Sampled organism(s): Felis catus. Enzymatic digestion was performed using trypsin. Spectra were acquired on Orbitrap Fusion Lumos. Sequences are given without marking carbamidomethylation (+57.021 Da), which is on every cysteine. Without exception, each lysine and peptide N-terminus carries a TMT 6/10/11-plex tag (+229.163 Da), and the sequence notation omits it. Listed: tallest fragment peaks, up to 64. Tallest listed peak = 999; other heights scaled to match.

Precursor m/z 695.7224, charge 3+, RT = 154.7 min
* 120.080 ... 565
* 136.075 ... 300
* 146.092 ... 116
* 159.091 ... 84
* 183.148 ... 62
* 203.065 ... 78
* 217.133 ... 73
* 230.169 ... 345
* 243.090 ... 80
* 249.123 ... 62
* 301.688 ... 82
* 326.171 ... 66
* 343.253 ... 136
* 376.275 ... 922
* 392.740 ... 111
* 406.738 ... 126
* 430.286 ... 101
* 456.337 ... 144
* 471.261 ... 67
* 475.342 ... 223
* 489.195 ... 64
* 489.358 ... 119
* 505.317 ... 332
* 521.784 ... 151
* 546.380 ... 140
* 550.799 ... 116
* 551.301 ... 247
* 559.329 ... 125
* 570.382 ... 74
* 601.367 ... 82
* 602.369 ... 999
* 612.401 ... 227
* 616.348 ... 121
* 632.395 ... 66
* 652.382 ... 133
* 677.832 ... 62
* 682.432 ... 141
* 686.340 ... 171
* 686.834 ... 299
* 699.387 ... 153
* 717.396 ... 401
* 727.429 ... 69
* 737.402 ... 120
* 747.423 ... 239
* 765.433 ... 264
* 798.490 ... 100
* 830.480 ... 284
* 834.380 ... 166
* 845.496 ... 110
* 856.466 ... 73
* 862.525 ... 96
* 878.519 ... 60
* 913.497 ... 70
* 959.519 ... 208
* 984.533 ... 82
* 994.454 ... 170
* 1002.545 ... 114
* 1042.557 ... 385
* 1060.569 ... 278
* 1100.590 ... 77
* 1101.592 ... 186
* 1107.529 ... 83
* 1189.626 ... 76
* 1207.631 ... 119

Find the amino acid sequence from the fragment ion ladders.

The precursor ion (m/z 695.7224, charge 3+) has a neutral mass of 2084.145 Da.

With water plus a proton (19.018) as the starting point, the y ladder from the C-terminus reads:
y1 376.275: +357.257 = K(+229.16)
y2 505.317: +129.042 = E
y3 602.369: +97.052 = P
y4 765.433: +163.064 = Y
y5 878.519: +113.086 = L/I
Delta mass, final y ion to intact peptide (MH+): 1206.63 = a gap of unknown composition

b ladder, read from the N-terminal end, beginning with a proton (1.007):
b2 430.286: +429.279 = a gap, perhaps L/I + S, or T + V, after taking off the terminal +229.16
b3 559.329: +129.043 = E
b4 616.348: +57.019 = G
b5 717.396: +101.048 = T
b6 830.480: +113.084 = L/I
b7 959.519: +129.039 = E
b8 1060.569: +101.050 = T
b9 1207.631: +147.062 = F

These singly charged ions give only part of the sequence: {429.279}EGTLETFLYPEK. L = Leu or Ile.

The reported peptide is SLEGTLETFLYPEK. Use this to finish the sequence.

Gap 429.279 -> (tmt)-SL (429.279)
Its calculated mass is 2084.145 Da, and the precursor gives 2084.145.

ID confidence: very high, 99%
Peak annotations: 120.080 imm F, 136.075 imm Y, 230.169 tag ion, 249.123 TF internal, 301.688 y3++, 376.275 y1, 430.286 b2, 505.317 y2, 559.329 b3, 602.369 y3, 616.348 b4, 699.387 b5-H2O, 717.396 b5, 747.423 y4-H2O, 765.433 y4, 830.480 b6, 878.519 y5, 959.519 b7, 1042.557 b8-H2O, 1060.569 b8, 1189.626 b9-H2O, 1207.631 b9